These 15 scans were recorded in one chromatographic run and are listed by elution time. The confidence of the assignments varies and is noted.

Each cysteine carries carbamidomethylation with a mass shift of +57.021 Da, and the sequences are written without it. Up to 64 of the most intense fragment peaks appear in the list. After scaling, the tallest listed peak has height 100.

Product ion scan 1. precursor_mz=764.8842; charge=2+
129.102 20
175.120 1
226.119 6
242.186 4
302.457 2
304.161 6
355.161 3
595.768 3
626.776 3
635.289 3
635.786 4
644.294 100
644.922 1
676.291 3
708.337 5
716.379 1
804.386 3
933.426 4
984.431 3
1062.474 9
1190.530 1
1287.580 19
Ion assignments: y1 +R = 175.120; y2 +E = 304.161; y5 +NEE = 676.291; y6 +K = 804.386; y7 +E = 933.426; y8 +E = 1062.474; y9 +Q = 1190.530; y9(2+) = 595.768; y10 +P = 1287.580; y10(2+) = 644.294; y11(2+) +K = 708.337; b2 +LK = 242.186; y10-H2O(2+) = 635.289; y10-NH3(2+) = 635.786; int PQ = 226.119; int PQE = 355.161
Best hit: LKPQEEKNEEER (secure, 99%)
Precursor error: +0.6 ppm | Intensity explained: 86% | Bonds covered: 9 of 11

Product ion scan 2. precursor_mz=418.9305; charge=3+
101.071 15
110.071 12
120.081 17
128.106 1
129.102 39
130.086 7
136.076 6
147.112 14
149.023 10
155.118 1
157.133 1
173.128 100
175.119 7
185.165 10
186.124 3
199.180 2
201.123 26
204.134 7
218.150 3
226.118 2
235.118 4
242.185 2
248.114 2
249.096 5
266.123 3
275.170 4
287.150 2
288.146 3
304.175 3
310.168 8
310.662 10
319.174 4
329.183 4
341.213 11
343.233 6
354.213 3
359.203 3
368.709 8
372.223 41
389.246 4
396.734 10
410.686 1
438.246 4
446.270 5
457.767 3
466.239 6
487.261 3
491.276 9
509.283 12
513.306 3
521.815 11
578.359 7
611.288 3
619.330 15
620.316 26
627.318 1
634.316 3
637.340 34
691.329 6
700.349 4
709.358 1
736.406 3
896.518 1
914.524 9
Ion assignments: y1 +K = 147.112; y3 +PV = 343.233; y8 = 914.524; y8(2+) = 457.767; y9(2+) +K = 521.815; y10(2+) +L = 578.359; y1-H2O = 129.102; y1-NH3 = 130.086; y8-H2O = 896.518; y9-NH3(2+) = 513.306; a2 = 185.165
Best hit: VLKSELNKPVK (probable, 90%)
Precursor error: -0.8 ppm | Intensity explained: 19% | Bonds covered: 5 of 10

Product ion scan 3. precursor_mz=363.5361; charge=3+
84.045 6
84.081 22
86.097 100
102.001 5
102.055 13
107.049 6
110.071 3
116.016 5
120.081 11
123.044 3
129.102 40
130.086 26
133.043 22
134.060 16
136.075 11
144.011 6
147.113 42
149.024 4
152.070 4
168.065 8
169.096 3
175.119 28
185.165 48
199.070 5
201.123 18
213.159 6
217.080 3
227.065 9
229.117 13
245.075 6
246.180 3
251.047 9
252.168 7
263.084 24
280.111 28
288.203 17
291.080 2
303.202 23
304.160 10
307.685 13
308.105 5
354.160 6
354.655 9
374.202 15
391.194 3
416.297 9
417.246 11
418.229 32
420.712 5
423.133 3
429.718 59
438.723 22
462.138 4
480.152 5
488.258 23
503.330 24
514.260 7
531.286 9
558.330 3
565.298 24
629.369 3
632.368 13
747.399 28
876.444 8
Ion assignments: y1 +R = 175.119; y2 +L = 288.203; y3 +K = 416.297; y4 +S = 503.330; y4(2+) = 252.168; y5 +E = 632.368; y6 +D = 747.399; y6(2+) = 374.202; y7 +E = 876.444; y7(2+) = 438.723; y8(2+) +V = 488.258; b2 +LV = 213.159; y5-H2O(2+) = 307.685; y7-H2O(2+) = 429.718; a2 = 185.165; int ES-H2O = 199.070; int VE-CO = 201.123; int ES = 217.080; int ED-H2O = 227.065; int VE = 229.117; int ED = 245.075; immonium E-H2O = 84.045; immonium K-NH3 = 84.081; immonium L/I = 86.097; immonium E = 102.055
Best hit: LVEDESKLR (secure, 99%)
Precursor error: -0.8 ppm | Intensity explained: 54% | Bonds covered: 8 of 8

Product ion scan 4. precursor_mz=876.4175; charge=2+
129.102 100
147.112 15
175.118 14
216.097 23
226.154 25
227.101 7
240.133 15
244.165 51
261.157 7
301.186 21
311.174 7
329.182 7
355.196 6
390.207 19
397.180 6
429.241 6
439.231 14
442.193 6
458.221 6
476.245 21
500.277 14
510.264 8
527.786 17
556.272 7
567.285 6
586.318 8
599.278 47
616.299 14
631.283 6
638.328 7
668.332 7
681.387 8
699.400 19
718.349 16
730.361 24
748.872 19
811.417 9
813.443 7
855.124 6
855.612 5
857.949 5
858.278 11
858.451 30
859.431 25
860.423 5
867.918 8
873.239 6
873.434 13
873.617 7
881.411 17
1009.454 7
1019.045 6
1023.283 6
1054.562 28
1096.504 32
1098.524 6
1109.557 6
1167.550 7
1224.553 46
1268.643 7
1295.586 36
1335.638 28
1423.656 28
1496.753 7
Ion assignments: y1 +K = 147.112; y3 +GG = 261.157; y6 +GGT = 476.245; y8 +NQ = 718.349; y9 +Y = 881.411; y10 +Q = 1009.454; y11 +S = 1096.504; y12 +A = 1167.550; y13 +G = 1224.553; y14 +A = 1295.586; y16 +GA = 1423.656; b3 +TGG = 216.097; b4 +I = 329.182; y1-H2O = 129.102; b4-H2O = 311.174; b6-H2O = 439.231; b7-H2O = 510.264; b8-H2O = 567.285; b9-H2O = 638.328; a4 = 301.186; parent-NH3(2+) = 867.918
Best hit: TGGIGAAGASQYNQGGTGGK (secure, 99%)
Precursor error: -1.7 ppm | Intensity explained: 43% | Bonds covered: 12 of 19

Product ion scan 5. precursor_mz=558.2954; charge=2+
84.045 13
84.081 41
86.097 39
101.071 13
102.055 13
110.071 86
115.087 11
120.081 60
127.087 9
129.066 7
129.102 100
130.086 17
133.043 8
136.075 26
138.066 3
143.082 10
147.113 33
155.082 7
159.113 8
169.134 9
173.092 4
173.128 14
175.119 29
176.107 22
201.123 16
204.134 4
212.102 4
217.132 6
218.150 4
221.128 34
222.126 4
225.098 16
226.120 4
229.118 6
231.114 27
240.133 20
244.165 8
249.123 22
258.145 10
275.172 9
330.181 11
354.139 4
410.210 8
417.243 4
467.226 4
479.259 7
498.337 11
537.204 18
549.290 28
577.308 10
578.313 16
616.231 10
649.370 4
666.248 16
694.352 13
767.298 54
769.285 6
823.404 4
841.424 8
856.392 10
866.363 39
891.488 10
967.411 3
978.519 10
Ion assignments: y1 +K = 147.113; y2 +Q = 275.172; y4 +GF = 479.259; y6 +VA = 649.370; y8 +EI = 891.488; y9 +S = 978.519; b2 +HS = 225.098; b3 +E = 354.139; b4 +I = 467.226; b7 +VAG = 694.352; b8 +F = 841.424; y1-H2O = 129.102; y1-NH3 = 130.086; y2-NH3 = 258.145; b8-H2O = 823.404; parent-H2O(2+) = 549.290; immonium E-H2O = 84.045; immonium K-NH3 = 84.081; immonium L/I = 86.097; immonium Q = 101.071; immonium E = 102.055; immonium H = 110.071; immonium F = 120.081
Best hit: HSEIVAGFQK (secure, 99%)
Precursor error: -0.8 ppm | Intensity explained: 50% | Bonds covered: 8 of 9
Probably co-isolated: FTVTESCDR/2 at m/z 557.75, with y1 = 175.119; b2 = 249.123; y4 = 537.204; y5 = 666.248; y6 = 767.298; y7 = 866.363; y8 = 967.411

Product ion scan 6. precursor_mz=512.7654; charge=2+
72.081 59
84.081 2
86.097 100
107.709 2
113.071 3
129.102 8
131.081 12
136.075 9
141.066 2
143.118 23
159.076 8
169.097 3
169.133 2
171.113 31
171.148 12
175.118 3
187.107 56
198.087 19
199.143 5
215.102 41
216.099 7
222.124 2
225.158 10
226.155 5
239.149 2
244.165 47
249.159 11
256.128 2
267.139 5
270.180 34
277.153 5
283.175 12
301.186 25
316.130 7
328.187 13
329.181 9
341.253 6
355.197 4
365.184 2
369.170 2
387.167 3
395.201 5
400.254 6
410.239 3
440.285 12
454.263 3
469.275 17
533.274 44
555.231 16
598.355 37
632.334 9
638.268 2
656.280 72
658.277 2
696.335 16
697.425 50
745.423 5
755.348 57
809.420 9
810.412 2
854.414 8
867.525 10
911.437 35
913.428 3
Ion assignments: y1 +R = 175.118; y3 +YG = 395.201; y4 +C = 555.231; y5 +T = 656.280; y6 +V = 755.348; y7 +V = 854.414; y8 +G = 911.437; b2 +IG = 171.113; b3 +V = 270.180; y5-H2O = 638.268; y6-H2O(2+) = 369.170; a2 = 143.118; int VV-CO = 171.148; int VV = 199.143; immonium V = 72.081; immonium L/I = 86.097; immonium Y = 136.075
Best hit: IGVVTCYGR (secure, 99%)
Precursor error: -0.9 ppm | Intensity explained: 46% | Bonds covered: 7 of 8
Probably co-isolated: GTGIVSAPVPK/2 at m/z 513.30, with b2 = 159.076; b3 = 216.099; y2 = 244.165; b4 = 329.181; y4 = 440.285; y6 = 598.355; y7 = 697.425; y9 = 867.525

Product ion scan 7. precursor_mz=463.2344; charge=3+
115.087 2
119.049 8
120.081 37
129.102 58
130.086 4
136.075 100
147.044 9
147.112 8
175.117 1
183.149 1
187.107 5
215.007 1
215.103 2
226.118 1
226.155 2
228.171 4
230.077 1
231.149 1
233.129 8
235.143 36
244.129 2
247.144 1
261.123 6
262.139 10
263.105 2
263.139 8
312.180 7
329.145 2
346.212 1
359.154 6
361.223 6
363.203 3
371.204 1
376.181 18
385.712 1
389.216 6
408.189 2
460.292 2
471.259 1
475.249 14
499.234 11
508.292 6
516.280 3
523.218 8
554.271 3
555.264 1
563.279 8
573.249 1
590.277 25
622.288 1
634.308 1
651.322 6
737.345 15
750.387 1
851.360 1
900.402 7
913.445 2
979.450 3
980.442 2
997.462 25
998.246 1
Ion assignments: y1 +K = 147.112; y2 +D = 262.139; y3 +N = 376.181; y4 +V = 475.249; y5 +D = 590.277; y6 +F = 737.345; y7 +Y = 900.402; y8 +P = 997.462; y8(2+) = 499.234; y9(2+) +K = 563.279; b2 +YV = 263.139; b7 = 913.445; y1-H2O = 129.102; y1-NH3 = 130.086; y2-H2O = 244.129; y3-NH3 = 359.154; y5-NH3 = 573.249; y8-H2O = 979.450; y8-NH3 = 980.442; y9-H2O(2+) = 554.271; b4-NH3 = 471.259; b9-NH3(2+) = 555.264; a2 = 235.143; int DV-CO = 187.107; int DV = 215.103; int KP = 226.155; int VK = 228.171; int ND = 230.077; int PY-CO = 233.129; int PY = 261.123; int DVN = 329.145; int KPY = 389.216; int PYF = 408.189; int PYFD = 523.218; int PYFDV = 622.288; immonium F = 120.081; immonium Y = 136.075
Best hit: YVKPYFDVNDK (secure, 99%)
Precursor error: -0.4 ppm | Intensity explained: 87% | Bonds covered: 9 of 10

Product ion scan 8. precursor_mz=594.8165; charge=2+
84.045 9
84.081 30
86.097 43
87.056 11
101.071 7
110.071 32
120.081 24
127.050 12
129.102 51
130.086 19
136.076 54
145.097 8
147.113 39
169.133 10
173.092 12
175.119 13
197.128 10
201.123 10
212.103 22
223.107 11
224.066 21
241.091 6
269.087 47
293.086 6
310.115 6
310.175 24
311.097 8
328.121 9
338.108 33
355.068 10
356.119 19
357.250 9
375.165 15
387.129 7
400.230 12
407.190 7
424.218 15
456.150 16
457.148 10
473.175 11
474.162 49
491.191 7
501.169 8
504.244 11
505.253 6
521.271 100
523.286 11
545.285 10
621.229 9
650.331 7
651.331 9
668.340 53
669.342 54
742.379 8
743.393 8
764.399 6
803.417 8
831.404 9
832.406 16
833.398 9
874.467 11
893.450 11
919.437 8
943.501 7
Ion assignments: y1 +R = 175.119; y7 = 803.417; y8 +A = 874.467; b2 +TA = 173.092; a2 = 145.097; immonium E-H2O = 84.045; immonium L/I = 86.097
Best hit: TAAAAVEAEISR (favoured, 65%); alternatively another sequence or form (outside chance, 35%)

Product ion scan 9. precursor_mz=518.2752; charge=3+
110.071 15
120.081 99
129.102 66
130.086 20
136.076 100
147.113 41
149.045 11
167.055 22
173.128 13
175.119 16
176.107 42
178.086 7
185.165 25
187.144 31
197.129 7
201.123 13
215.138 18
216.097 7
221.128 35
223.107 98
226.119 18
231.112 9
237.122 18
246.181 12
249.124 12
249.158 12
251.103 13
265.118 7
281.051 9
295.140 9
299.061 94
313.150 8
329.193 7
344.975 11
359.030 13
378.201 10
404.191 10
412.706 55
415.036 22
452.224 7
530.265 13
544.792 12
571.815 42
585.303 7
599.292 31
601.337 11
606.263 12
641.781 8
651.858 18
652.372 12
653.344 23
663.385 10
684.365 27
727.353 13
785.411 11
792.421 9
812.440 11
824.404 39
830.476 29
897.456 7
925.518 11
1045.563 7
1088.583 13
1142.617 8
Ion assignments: y1 +K = 147.113; y6 = 812.440; y7 +L = 925.518; y8 +Y = 1088.583; y8(2+) = 544.792; y9(2+) +L = 601.337; y10(2+) +T = 651.858; b2 +SY = 251.103; y1-H2O = 129.102; y1-NH3 = 130.086; a2 = 223.107; int YTL = 378.201; immonium Y = 136.076
Best hit: SYTLYLKDYMKK (secure, 99%)
Precursor error: +2.0 ppm | Intensity explained: 30% | Bonds covered: 6 of 11

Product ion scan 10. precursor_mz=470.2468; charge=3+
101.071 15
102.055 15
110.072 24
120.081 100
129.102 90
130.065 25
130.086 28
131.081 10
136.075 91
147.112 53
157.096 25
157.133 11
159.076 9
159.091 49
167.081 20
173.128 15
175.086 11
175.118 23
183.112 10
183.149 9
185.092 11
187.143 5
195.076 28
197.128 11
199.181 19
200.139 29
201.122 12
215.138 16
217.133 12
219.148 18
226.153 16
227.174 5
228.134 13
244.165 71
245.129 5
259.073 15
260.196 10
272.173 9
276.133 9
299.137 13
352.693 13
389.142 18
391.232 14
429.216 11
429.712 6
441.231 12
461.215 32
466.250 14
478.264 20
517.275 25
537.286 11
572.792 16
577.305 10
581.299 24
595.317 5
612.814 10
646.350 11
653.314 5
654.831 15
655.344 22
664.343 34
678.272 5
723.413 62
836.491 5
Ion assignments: y1 +K = 147.112; y6 = 723.413; y7 +I = 836.491; y10(2+) +SDW = 612.814; y11(3+) +P = 441.231; b2 +SP = 185.092; y1-H2O = 129.102; y1-NH3 = 130.086; b2-H2O = 167.081; a2 = 157.096; immonium E = 102.055; immonium W = 159.091
Best hit: SPSDWIPRPPEK (probable, 85%); alternatively another sequence or form (outside chance, 15%)
Precursor error: +2.8 ppm | Intensity explained: 28% | Bonds covered: 5 of 11

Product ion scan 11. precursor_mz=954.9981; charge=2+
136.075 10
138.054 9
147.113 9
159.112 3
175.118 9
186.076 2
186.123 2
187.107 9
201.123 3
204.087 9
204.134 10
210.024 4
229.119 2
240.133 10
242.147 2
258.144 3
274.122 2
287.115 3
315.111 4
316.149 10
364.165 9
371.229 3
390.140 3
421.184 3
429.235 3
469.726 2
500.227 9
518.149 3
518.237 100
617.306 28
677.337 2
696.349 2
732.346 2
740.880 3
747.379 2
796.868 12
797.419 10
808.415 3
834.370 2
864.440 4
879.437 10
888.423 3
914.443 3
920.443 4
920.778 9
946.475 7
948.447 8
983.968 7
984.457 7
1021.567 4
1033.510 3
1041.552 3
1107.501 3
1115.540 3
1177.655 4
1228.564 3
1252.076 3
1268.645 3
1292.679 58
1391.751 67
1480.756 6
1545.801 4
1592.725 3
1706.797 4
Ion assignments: y1 +K = 147.113; y2 +G = 204.134; y3 +C = 364.165; y4 +G = 421.184; y5 +P = 518.237; y6 +V = 617.306; y9 +GVD = 888.423; y14 = 1480.756; y14(2+) = 740.880; y15(2+) +I = 797.419; b2 +SV = 187.107; b3 +E = 316.149; b4 +I = 429.235; b9 = 1021.567; b11 +GV = 1177.655; b12 +D = 1292.679; b13 +V = 1391.751; y2-H2O = 186.123; y10-H2O(2+) = 500.227; a2 = 159.112; parent-NH3(2+) = 946.475; int VE-CO = 201.123; int VE = 229.119; int PGC = 315.111
Best hit: SVEIPRPIEGVDVPGCGK (secure, 99%)
Precursor error: +2.2 ppm | Intensity explained: 66% | Bonds covered: 11 of 17

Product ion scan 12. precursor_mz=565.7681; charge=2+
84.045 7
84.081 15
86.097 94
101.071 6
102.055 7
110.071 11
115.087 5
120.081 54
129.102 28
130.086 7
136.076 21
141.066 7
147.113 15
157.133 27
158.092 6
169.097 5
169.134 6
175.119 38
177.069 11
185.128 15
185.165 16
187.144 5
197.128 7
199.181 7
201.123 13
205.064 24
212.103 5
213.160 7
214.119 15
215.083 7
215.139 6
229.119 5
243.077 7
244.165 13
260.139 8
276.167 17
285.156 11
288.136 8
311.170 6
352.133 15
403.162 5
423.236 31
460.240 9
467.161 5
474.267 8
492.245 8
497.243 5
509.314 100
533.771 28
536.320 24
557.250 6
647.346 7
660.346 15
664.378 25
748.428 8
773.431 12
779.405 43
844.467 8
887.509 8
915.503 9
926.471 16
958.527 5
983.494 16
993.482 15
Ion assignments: y1 +R = 175.119; y2 +T = 276.167; y3 +F = 423.236; y4 +L = 536.320; y5 +Q = 664.378; y6 +D = 779.405; y7 +F = 926.471; y8 +G = 983.494; b2 +M(ox)G = 205.064; b3 +F = 352.133; b4 +D = 467.161; y1-NH3 = 158.092; y5-NH3 = 647.346; b2-CH4SO = 141.066; b3-CH4SO = 288.136; b4-CH4SO = 403.162; a2 = 177.069; parent-CH4SO(2+) = 533.771; parent-NH3(2+) = 557.250; immonium Q-NH3 = 84.045; immonium L/I = 86.097; immonium Q = 101.071; immonium F = 120.081
Best hit: M(ox)GFDQLFTR (secure, 99%)
Precursor error: -0.9 ppm | Intensity explained: 49% | Bonds covered: 8 of 8

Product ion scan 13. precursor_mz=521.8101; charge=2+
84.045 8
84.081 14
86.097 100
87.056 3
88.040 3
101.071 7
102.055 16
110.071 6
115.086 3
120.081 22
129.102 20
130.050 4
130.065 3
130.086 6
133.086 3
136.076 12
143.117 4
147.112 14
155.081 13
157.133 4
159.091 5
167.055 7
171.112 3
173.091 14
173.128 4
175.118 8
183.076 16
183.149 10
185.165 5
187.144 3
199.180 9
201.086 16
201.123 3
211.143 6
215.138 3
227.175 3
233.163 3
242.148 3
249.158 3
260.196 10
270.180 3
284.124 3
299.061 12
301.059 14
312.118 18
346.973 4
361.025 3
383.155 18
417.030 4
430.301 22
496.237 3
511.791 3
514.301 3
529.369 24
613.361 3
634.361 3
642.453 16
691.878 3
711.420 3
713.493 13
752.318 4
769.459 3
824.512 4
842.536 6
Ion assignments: y1 +K = 147.112; y2 +L = 260.196; y4 +GL = 430.301; y5 +V = 529.369; y6 +L = 642.453; y7 +A = 713.493; y8 +E = 842.536; b2 +EA = 201.086; y1-H2O = 129.102; y1-NH3 = 130.086; b2-H2O = 183.076; b3-H2O = 312.118; b4-H2O = 383.155; b5-H2O = 496.237; a1 = 102.055; a2 = 173.091; int GL-CO = 143.117; int GL = 171.112; int LL-CO = 199.180; int LL = 227.175; int LVG = 270.180; immonium E-H2O = 84.045; immonium K-NH3 = 84.081; immonium L/I = 86.097
Best hit: EAEALVGLLK (secure, 99%)
Precursor error: -1.3 ppm | Intensity explained: 64% | Bonds covered: 7 of 9

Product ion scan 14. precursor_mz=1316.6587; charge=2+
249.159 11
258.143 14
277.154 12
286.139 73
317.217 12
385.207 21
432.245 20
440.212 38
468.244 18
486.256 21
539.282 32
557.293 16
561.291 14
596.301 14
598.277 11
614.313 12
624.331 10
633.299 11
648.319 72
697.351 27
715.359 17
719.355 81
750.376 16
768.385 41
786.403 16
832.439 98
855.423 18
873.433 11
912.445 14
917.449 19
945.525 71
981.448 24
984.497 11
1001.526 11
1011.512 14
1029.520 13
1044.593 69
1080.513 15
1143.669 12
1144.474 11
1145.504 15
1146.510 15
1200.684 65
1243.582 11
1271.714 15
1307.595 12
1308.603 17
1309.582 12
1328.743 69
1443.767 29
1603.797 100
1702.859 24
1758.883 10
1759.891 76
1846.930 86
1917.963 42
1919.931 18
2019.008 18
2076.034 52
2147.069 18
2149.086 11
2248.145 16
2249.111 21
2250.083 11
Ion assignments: y3 +AVK = 317.217; y4 +D = 432.245; y5 +E = 561.291; y6 +S = 648.319; y7 +A = 719.355; y8 +L = 832.439; y9 +I = 945.525; y10 +V = 1044.593; y11 +V = 1143.669; y12 +G = 1200.684; y13 +A = 1271.714; y14 +G = 1328.743; y15 +D = 1443.767; y16 +C = 1603.797; y17 +V = 1702.859; y18 +G = 1759.891; y19 +S = 1846.930; y20 +A = 1917.963; y21 +T = 2019.008; y22 +G = 2076.034; y23 +A = 2147.069; b3 +DGL = 286.139; b4 +V = 385.207; b5 +T = 486.256; b6 +A = 557.293; b7 +G = 614.313; b8 +T = 715.359; b9 +A = 786.403; b10 +S = 873.433; b12 +GV = 1029.520; b5-H2O = 468.244; b6-H2O = 539.282; b7-H2O = 596.301; b8-H2O = 697.351; b9-H2O = 768.385; b10-H2O = 855.423; b11-H2O = 912.445; b12-H2O = 1011.512; a3 = 258.143; a12 = 1001.526
Best hit: DGLVTAGTASGVCDGAGVVILASEDAVK (secure, 99%)
Precursor error: -1.3 ppm | Intensity explained: 80% | Bonds covered: 23 of 27

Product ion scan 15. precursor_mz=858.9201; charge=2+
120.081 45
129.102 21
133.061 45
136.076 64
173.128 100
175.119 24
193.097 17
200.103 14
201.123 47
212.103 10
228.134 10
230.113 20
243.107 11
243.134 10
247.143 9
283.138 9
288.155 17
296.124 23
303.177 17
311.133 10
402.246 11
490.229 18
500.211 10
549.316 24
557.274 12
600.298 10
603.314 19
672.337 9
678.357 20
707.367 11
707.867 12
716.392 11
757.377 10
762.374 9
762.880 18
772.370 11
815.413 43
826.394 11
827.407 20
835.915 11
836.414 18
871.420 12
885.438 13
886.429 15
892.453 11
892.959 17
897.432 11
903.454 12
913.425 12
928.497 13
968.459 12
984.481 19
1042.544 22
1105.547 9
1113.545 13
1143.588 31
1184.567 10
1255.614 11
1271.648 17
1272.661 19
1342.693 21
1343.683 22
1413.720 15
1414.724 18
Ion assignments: y1 +N = 133.061; y2 +Y = 296.124; y4 +FG = 500.211; b2 +QT = 230.113; b8 = 903.454; b2-H2O = 212.103; b3-H2O = 283.138; b7-H2O = 772.370; b8-H2O = 885.438; b8-NH3 = 886.429; b10-NH3 = 1113.545; int PYTQ = 490.229; int PYTQI = 603.314; immonium F = 120.081; immonium Y = 136.076
Best hit: QTAPYTQIINSFGYN (probable, 90%)
Precursor error: +5.9 ppm | Intensity explained: 27% | Bonds covered: 5 of 14

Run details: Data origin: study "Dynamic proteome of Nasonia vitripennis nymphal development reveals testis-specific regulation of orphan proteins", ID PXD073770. The sample originates from Nasonia vitripennis. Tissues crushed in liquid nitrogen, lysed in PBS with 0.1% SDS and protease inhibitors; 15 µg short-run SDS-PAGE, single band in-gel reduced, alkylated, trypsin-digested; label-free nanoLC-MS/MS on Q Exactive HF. Proteolysis was carried out with trypsin. The instrument used was Q Exactive HF.